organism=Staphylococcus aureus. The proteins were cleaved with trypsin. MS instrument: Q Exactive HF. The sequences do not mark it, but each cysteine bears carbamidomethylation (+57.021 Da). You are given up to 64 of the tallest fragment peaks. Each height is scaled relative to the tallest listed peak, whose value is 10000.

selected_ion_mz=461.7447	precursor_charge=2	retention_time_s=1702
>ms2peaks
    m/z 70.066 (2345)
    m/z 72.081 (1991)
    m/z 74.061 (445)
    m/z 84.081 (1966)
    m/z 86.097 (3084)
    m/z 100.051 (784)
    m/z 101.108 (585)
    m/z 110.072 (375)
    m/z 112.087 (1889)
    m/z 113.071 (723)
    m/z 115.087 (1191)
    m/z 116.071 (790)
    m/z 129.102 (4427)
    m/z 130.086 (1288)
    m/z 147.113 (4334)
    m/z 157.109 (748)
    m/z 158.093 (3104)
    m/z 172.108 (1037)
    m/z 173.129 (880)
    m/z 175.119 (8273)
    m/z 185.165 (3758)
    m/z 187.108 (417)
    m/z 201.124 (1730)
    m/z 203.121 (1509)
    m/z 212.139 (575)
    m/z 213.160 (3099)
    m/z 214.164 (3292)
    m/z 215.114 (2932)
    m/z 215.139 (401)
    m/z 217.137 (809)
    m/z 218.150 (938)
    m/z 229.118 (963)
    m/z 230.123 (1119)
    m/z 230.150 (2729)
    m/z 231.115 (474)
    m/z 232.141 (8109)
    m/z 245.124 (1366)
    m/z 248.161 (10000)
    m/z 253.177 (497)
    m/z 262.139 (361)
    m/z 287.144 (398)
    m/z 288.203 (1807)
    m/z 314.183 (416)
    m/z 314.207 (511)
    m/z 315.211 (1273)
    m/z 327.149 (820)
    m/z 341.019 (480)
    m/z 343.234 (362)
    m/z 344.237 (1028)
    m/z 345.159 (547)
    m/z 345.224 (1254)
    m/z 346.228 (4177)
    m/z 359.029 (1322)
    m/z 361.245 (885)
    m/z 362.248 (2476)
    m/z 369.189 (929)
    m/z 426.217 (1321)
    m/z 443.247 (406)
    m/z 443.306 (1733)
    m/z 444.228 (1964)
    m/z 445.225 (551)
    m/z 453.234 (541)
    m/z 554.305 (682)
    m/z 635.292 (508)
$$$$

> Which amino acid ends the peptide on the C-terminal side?
It is arginine (R).

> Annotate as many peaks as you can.
175.119 [y_1 +R], 288.203 [y_2 +I], 554.305 [y_4 +HE], 369.189 [b_3 +RPD], 635.292 [b_5 +HE], 157.109 [y_1-H2O], 158.093 [y_1-NH3], 453.234 [prec-NH3^2], 70.066 [imm P], 86.097 [imm L/I], 110.072 [imm H], 112.087 [imm R-NH3]

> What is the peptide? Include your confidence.
RPDHEIR [0.95]

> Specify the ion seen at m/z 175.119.
m/z 175.119 corresponds to y_1, i.e. the last residue (R), charge 1+.

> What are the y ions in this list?
y1, y2 and y4.